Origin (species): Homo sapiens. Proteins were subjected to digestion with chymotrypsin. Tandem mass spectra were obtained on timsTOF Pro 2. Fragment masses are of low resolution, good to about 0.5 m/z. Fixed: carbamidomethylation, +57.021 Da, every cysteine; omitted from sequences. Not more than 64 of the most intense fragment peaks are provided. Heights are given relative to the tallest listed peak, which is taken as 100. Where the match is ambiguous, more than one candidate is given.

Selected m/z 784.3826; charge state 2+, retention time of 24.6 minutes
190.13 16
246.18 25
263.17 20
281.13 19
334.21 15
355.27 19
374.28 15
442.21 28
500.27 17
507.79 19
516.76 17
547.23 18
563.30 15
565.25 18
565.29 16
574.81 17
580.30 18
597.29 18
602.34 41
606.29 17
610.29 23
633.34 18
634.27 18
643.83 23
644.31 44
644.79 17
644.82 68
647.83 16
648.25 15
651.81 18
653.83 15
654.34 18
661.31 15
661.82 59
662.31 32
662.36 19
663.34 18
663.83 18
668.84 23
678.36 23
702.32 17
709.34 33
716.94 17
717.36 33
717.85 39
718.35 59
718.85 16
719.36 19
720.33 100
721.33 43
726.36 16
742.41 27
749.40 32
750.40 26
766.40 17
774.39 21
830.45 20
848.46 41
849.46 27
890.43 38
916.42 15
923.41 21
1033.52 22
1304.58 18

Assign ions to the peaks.
246.18: y2, 606.29: y6, 720.33: y7, 890.43: y9, 334.21: b3, 565.25: b6, 678.36: b7, 749.40: b8, 848.46: b9, 1033.52: b11, 702.32: y7-H2O, 547.23: b6-H2O, 830.45: b9-H2O, 1304.58: b14-H2O or y14-NH3, 721.33: y7 M+1, 849.46: b9 M+1

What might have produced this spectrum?
FVSSGSIAVNADSSVQ
P(correct): 99%
Competing matches: none

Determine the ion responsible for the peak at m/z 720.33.
The peak at m/z 720.33 is assigned to y7, which represents the last 7 residues (NADSSVQ), charge 1+.

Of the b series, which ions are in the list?
b3, b6, b7, b8, b9 and b11.

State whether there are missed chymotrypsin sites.
n = 1; after F1.

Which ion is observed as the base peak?
m/z 720.33 = y7; the last 7 residues (NADSSVQ), charge 1+.